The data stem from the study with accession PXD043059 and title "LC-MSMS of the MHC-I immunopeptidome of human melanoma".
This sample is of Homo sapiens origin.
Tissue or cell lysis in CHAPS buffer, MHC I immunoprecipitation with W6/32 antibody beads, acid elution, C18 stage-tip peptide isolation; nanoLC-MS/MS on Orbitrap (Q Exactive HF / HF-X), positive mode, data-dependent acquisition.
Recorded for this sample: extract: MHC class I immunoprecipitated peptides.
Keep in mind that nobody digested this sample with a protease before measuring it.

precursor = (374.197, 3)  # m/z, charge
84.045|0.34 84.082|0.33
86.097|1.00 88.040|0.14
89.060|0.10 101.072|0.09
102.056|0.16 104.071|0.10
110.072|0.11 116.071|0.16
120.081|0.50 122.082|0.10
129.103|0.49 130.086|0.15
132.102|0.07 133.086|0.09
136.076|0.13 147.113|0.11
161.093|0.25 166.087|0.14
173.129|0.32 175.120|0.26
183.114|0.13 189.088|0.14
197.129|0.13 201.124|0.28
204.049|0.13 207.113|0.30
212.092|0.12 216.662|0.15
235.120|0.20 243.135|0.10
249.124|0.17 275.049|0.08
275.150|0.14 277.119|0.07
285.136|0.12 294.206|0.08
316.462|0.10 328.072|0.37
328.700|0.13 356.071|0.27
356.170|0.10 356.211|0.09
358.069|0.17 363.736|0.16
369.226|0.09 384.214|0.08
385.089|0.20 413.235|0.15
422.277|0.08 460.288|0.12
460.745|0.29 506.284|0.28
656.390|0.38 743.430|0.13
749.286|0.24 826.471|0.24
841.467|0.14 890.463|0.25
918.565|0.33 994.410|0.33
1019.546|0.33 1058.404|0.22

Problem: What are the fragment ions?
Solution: 84.045 immonium E-H2O; 84.082 immonium K-NH3; 102.056 immonium E; 110.072 immonium H; 120.081 immonium F; 129.103 y1-H2O; 130.086 y1-NH3; 147.113 y1; 161.093 a2; 189.088 b2; 328.700 y5²⁺; 384.214 y6-H2O²⁺; 422.277 y3; 656.390 y5

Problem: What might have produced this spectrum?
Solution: TSFEPHFKK [98%]

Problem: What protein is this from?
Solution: Protein FAM200B (FAM200B, P0CF97), residues 47 to 55.